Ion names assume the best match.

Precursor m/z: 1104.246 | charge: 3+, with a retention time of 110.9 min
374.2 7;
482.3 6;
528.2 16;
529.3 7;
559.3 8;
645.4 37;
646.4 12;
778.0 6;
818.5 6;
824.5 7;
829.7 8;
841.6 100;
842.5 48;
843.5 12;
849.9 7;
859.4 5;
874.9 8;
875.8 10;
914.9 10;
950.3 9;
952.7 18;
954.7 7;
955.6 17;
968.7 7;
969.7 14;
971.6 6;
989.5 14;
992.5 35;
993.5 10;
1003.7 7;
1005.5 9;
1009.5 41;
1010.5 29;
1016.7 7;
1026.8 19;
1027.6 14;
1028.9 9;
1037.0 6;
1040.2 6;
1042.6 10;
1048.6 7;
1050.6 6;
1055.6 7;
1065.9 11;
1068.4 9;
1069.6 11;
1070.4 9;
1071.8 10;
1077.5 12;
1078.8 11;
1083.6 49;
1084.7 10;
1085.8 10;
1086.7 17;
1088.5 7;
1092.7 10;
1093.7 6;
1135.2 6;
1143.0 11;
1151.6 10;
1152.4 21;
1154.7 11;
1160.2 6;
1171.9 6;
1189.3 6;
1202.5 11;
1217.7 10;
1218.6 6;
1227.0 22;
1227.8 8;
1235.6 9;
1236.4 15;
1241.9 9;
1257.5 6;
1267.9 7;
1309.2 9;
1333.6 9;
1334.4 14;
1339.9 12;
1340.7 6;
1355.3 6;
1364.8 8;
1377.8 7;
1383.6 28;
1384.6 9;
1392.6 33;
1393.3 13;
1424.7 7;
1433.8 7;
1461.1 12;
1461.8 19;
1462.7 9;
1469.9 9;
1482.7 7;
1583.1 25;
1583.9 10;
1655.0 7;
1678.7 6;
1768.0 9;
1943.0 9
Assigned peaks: 374.2 (y3) | 528.2 (b5) | 529.3 (b5 M+1) | 645.4 (y6) | 646.4 (y6 M+1) | 824.5 (y8-NH3) | 841.6 (y8) | 842.5 (y8 M+1) | 914.9 (y19++) | 955.6 (y20-H2O++) | 969.7 (y9 or b19-H2O++) | 992.5 (b10-H2O) | 1009.5 (y10-NH3) | 1026.8 (b20-H2O++ or y10) | 1083.6 (y11) | 1084.7 (y11 M+1) | 1143.0 (b23++) | 1151.6 (y23++) | 1154.7 (y12) | 1235.6 (b25++) | 1333.6 (b27++) | 1383.6 (b13) | 1384.6 (b13 M+1) | 1392.6 (y28++) | 1433.8 (b29++) | 1482.7 (b14) | 1583.1 (b32++) | 1768.0 (b17)
Proposed peptide: GIEEVGPN(+0.98)NVPYIVATITSNSAGGQPVSLANLK
Certainty: about even, 55%
Next best: GIEEVGPNN(+0.98)VPYIVATITSNSAGGQPVSLANLK, less likely, 35%
Positional isomers that this scan does not fully resolve.
Observed mass: 3309.716 Da

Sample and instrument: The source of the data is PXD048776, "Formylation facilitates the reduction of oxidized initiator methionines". Organism: Escherichia coli. Experimental condition: method: C18 nanoLC, Orbitrap Fusion Lumos, positive mode, DDA CID. The enzyme used for digestion was trypsin. Fragmentation type: CID. Expect fragment mass errors of up to 0.5 m/z.